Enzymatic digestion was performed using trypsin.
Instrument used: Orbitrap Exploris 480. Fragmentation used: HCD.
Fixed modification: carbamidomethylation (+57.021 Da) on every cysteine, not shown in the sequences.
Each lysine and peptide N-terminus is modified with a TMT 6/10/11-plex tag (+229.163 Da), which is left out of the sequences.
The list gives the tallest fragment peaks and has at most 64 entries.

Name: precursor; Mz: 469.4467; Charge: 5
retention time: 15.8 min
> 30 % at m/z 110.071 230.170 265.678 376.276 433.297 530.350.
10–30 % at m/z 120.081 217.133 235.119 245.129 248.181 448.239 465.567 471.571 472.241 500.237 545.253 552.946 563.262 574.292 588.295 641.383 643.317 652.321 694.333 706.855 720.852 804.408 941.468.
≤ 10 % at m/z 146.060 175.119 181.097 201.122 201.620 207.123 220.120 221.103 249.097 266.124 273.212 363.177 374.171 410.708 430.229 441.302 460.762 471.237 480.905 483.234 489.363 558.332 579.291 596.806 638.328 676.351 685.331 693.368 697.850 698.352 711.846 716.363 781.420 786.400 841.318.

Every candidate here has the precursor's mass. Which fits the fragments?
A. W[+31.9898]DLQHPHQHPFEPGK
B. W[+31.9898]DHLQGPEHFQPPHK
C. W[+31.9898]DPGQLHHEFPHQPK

Option A: W[+31.9898]DLQHPHQHPFEPGK.

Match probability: 90%
Ion assignments: 376.276: y1 | 433.297: y2 | 530.350: y3 | 265.678: y3(2+) | 448.239: b1 | 563.262: b2 | 676.351: b3 | 804.408: b4 | 941.468: b5 | 471.237: b5(2+) | 588.295: b7(2+) | 652.321: b8(2+) | 720.852: b9(2+) | 480.905: b9(3+) | 641.383: y4-18 | 693.368: y10-17(2+) | 545.253: b2-18 | 786.400: b4-18 | 579.291: b7-18(2+) | 643.317: b8-18(2+) | 711.846: b9-18(2+) | 207.123: int(HP-28) | 217.133: int(PF-28) | 235.119: int(HP) | 245.129: int(PF) | 266.124: int(QH) | 363.177: int(QHP) | 374.171: int(PFE) | 500.237: int(QHPH) | 110.071: H immonium | 120.081: F immonium | 230.170: intact tag